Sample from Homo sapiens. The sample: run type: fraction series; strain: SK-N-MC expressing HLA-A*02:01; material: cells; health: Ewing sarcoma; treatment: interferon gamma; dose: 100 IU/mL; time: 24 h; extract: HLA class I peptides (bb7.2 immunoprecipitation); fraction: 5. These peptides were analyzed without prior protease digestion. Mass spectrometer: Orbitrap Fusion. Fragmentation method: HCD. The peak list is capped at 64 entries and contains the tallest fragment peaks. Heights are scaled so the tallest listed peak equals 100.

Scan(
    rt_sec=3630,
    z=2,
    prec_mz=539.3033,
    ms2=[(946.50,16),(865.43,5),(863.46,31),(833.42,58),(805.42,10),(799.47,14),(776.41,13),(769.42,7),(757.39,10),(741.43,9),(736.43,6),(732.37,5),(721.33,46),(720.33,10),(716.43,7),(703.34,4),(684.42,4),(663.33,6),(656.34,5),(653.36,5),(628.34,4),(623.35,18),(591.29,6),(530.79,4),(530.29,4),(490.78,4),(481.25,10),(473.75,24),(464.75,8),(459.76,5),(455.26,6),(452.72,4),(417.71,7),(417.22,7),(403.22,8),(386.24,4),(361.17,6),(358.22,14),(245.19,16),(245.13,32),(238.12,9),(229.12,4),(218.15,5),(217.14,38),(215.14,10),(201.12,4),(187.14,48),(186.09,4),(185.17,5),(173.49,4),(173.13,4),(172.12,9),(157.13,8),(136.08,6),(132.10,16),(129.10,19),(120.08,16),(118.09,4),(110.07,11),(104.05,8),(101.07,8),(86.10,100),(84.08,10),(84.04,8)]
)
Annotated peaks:
- 132.10: y1 +L
- 245.19: y2 +I
- 716.43: y6
- 863.46: y7 +M(ox)
- 215.14: b2 +TI
- 720.33: b6
- 833.42: b7 +I
- 417.22: b7++
- 946.50: b8 +I
- 473.75: b8++
- 799.47: y7-CH4SO
- 656.34: b6-CH4SO
- 769.42: b7-CH4SO
- 464.75: b8-H2O++
- 187.14: a2
- 805.42: a7
- 530.29: parent-H2O++
- 530.79: parent-NH3++
- 173.13: int SI-CO
- 201.12: int SI
- 86.10: imm. L/I
- 104.05: imm. M
Sequence: TIM(ox)DRSIIL
P(correct): 99%
Other candidates: -
Share of listed intensity explained: 50%
Source protein: Ubiquitin conjugation factor E4 B (UBE4B, O95155)
Protein positions: 1251-1259
Precursor neutral mass: 1076.592 Da
Stretches of unproven order: T1-I2, D4-S6